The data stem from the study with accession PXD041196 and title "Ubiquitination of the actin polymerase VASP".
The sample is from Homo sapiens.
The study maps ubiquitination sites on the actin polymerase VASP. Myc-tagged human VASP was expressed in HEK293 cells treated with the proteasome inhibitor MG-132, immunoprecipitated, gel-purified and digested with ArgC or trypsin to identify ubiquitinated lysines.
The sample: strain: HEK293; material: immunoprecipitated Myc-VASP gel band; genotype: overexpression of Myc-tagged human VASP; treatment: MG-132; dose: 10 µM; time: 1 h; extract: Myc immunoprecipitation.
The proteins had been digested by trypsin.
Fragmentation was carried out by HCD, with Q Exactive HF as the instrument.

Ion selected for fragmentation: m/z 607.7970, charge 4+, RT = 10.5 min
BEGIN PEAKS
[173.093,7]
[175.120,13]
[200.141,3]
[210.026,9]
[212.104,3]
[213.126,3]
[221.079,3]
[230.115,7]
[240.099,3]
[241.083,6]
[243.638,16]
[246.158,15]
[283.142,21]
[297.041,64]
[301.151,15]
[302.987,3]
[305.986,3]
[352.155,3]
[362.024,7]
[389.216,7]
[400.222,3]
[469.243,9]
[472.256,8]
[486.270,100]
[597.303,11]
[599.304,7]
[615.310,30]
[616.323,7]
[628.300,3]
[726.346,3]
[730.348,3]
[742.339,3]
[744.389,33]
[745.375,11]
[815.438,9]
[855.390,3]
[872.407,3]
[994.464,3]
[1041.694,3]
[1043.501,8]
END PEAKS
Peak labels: y1 175.120 | y2 246.158 | y3 389.216 | y4 486.270 | y4^2+ 243.638 | y5 615.310 | b2 173.093 | b3 301.151 | b4 400.222 | b8 815.438 | y4-NH3 469.243 | y5-H2O 597.303 | y6-H2O 726.346 | y7-NH3 855.390 | b3-H2O 283.142 | internal TQ-H2O 212.104 | internal TQ 230.115 | internal PKDESA 628.300
Leading candidate: ATQVGEKTPKDESANQEEPE(+14.02)AR [weak]
Measured neutral mass: 2427.159 Da